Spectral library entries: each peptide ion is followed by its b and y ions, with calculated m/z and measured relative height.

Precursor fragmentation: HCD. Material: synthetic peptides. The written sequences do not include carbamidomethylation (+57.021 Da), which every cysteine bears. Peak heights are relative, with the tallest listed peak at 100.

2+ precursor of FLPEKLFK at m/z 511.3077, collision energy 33
147.113,8 y1|261.160,13 b2
294.181,7 y2|381.231,70 y6^2+
407.265,8 y3|437.773,4 y7^2+
535.360,14 y4|615.350,15 b5
664.403,11 y5|728.434,1 b6
761.456,100 y6|874.540,2 y7

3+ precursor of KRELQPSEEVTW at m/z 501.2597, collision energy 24
205.097,75 y1|306.145,39 y2
484.762,4 b8^2+|549.283,34 b9^2+
598.817,79 b10^2+|649.341,100 b11^2+
655.389,7 b5|1097.559,2 b9

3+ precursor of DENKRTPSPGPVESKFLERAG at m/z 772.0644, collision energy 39
147.076,5 y2|245.077,27 b2
303.178,44 y3|372.685,3 b6^2+
410.737,5 y7^2+|421.212,4 b7^2+
432.220,23 y4|454.253,5 y8^2+
464.728,9 b8^2+|513.254,8 b9^2+
518.775,6 y9^2+|541.765,15 b10^2+
545.304,46 y5|568.309,4 y10^2+
590.291,8 b11^2+|616.835,11 y11^2+
639.826,6 b12^2+|643.316,14 b5
645.346,10 y12^2+|692.373,100 y6
693.872,12 y13^2+|744.363,10 b6
820.468,33 y7|907.500,72 y8
928.448,23 b8|1036.542,70 y9
1082.522,31 b10|1135.611,28 y10
1232.663,14 y11|1289.685,15 y12
1386.738,4 y13

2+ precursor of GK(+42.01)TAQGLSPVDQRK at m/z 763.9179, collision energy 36
147.113,1 y1|228.134,56 b2
303.214,6 y2|329.182,43 b3
400.219,2 b4|431.272,100 y3
546.299,9 y4|585.299,2 b6
645.368,2 y5|742.421,54 y6
829.453,54 y7|942.537,17 y8
981.536,7 b10|999.558,75 y9
1127.617,27 y10|1198.654,31 y11
1299.702,25 y12

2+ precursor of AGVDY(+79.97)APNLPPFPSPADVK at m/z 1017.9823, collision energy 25
246.181,3 y2|343.161,2 b4
529.298,5 y5|586.191,8 b5
657.228,19 b6|689.872,2 y13^2+
713.383,19 y7|754.281,3 b7
868.324,5 b8|957.504,8 y9
981.408,43 b9|1054.557,100 y10
1078.460,2 b10|1167.641,6 y11
1322.582,6 b12|1378.737,33 y13
1449.774,6 y14

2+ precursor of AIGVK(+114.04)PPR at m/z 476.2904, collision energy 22
175.119,4 y1|185.128,30 b2
242.150,11 b3|272.172,1 y2
306.185,10 y4^2+|341.218,17 b4
355.719,9 y5^2+|369.224,60 y3
384.230,92 y6^2+|440.772,14 y7^2+
583.356,31 b5|611.362,56 y4
710.431,5 y5|767.452,100 y6

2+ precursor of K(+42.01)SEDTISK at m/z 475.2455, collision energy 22
147.113,60 y1|234.145,64 y2
258.145,65 b2|347.229,8 y3
387.187,12 b3|448.277,40 y4
502.214,29 b4|563.304,43 y5
692.346,100 y6|716.346,13 b6
779.378,90 y7|803.378,10 b7

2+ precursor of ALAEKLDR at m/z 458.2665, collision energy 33
175.119,21 y1|185.128,36 b2
256.166,8 b3|266.166,6 y4^2+
290.146,5 y2|330.687,4 y5^2+
366.206,36 y6^2+|385.208,2 b4
403.230,20 y3|422.748,21 y7^2+
531.325,36 y4|660.367,34 y5
731.405,100 y6|741.414,2 b7
844.489,4 y7

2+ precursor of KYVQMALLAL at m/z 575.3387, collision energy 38
132.102,82 y1|203.139,68 y2
292.166,3 b2|316.223,1 y3
325.670,3 b5^2+|361.189,9 b6^2+
519.293,22 b4|650.333,31 b5
721.370,71 b6|834.454,100 b7
947.538,18 b8|1018.575,3 b9